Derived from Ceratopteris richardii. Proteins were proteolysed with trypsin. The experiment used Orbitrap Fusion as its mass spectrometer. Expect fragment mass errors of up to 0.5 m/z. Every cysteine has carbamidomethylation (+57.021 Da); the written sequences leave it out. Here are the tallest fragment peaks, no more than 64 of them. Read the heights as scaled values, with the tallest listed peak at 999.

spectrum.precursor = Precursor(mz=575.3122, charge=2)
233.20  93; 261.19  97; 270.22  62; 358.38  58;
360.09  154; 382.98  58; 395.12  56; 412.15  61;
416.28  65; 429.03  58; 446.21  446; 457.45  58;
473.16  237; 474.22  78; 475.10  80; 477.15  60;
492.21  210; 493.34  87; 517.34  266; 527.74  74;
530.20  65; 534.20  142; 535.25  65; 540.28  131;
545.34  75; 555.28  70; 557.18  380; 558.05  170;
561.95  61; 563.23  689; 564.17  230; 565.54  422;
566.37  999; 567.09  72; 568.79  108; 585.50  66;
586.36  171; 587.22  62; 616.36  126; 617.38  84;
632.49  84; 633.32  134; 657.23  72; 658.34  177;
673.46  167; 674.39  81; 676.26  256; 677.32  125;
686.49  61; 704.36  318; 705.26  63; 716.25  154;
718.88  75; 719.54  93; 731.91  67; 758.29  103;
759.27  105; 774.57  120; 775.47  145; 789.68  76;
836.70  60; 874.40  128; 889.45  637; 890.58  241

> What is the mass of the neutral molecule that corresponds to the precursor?
1148.610 Da = 2 × (m/z − 1.00728).

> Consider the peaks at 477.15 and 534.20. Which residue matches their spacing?
Gap of 57.05 observed, consistent with residue mass 57.02 for glycine (G).

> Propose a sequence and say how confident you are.
* FLDTGVAPTTK: 99%

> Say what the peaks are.
| m/z | ion |
|---|---|
| 233.20 | a(2) |
| 261.19 | b(2) |
| 446.21 | y(4) |
| 477.15 | b(4) |
| 517.34 | y(5) |
| 534.20 | b(5) |
| 535.25 | b(5) isotope |
| 566.37 | prec-H2O++ |
| 616.36 | y(6) |
| 633.32 | b(6) |
| 673.46 | y(7) |
| 674.39 | y(7) isotope |
| 686.49 | b(7)-H2O |
| 704.36 | b(7) |
| 705.26 | b(7) isotope |
| 774.57 | y(8) |
| 889.45 | y(9) |
| 890.58 | y(9) isotope |

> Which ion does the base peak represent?
The ion prec-H2O++ accounts for m/z 566.37: the whole peptide after loss of water.

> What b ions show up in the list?
b2, b4, b5, b6 and b7.

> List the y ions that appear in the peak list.
y4, y5, y6, y7, y8 and y9.

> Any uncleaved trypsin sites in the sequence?
No.